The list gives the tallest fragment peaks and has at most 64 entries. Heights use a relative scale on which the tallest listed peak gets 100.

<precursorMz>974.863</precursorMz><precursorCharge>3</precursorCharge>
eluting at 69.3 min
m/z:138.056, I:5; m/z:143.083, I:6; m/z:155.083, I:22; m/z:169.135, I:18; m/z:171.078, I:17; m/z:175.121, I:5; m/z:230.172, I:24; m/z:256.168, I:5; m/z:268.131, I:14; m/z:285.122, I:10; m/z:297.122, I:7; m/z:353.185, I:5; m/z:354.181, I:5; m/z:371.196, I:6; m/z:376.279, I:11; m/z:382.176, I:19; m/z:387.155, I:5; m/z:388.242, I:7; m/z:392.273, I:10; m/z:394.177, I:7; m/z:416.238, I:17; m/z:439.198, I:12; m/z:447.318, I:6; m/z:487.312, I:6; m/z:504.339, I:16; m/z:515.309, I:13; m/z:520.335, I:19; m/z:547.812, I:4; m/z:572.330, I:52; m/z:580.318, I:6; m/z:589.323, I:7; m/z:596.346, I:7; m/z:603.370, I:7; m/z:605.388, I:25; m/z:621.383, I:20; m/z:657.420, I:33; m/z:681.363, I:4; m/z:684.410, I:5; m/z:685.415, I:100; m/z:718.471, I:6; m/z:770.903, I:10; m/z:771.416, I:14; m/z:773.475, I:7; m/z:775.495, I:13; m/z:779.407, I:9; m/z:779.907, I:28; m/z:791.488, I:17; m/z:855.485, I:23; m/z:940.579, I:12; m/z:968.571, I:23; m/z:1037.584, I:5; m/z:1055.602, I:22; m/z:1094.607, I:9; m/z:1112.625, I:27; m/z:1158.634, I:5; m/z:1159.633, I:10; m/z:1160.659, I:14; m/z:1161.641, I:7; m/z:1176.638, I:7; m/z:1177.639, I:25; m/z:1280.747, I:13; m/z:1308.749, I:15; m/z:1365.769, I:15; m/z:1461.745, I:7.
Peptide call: [TMT6plex]-GEVGLP[Oxidation]GLSGPVGP[Oxidation]P[Oxidation]GNP[Oxidation]GTNGLTGAK[TMT6plex]
Confidence in the match: 0.70
Other contenders: none found
Peak labels: b5 (685.415); b4 (572.330); a5 (657.420); b10 (1112.625); y4 (605.388); cleaved tag (230.172); b8 (968.571); b7 (855.485); internal GP (155.083); b9 (1055.602); internal P[Oxidation]G (171.078); b2 (416.238); y3 (504.339); b12 (1308.749); b13 (1365.769); y10 (1160.659); y6 (775.495); a12 (1280.747); b3 (515.309); a8 (940.579); y1 (376.279); internal P[Oxidation]GN (285.122); y14-NH3++ (770.903); y14++ (779.407); b10-H2O (1094.607); a2 (388.242); internal P[Oxidation]G-CO (143.083); internal P[Oxidation]GLS (371.196); a3 (487.312); y2 (447.318); y5 (718.471); b9-H2O (1037.584)

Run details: The sample: organism: Mus musculus; material: skin; treatment: vehicle (propylene glycol, ethanol, water); time: 1 week; fraction: 4. Enzyme used for proteolysis: trypsin. Fragmentation: HCD; instrument: Q Exactive.